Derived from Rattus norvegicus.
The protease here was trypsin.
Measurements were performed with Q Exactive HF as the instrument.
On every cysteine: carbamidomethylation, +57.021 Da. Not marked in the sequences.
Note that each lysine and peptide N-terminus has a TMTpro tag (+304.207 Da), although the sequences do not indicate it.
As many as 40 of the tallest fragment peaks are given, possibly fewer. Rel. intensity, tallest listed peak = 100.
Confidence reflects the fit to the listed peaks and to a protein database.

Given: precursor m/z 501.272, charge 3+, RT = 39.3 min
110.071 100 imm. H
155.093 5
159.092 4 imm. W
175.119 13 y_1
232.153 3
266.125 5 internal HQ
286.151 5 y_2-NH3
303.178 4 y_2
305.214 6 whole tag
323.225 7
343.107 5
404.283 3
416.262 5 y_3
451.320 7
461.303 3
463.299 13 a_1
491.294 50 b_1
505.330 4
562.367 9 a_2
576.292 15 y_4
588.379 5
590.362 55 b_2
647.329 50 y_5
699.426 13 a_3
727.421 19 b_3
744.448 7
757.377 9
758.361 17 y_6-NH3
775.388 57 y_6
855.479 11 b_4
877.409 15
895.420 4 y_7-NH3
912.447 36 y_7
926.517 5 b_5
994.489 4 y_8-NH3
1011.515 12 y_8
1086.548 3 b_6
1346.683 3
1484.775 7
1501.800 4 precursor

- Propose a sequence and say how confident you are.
  WVHQACLQR
Confidence: 99%
Other candidates: none in contention

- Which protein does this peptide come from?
  E3 ubiquitin-protein ligase MARCHF5 (Marchf5, B0BNF6), residues 41 to 49.

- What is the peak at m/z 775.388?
  Peak at m/z 775.388, assigned y_6: the last 6 residues (QACLQR), charge 1+.

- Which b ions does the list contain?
  b1, b2, b3, b4, b5 and b6.

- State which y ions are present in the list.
  y1, y2, y3, y4, y5, y6, y7 and y8.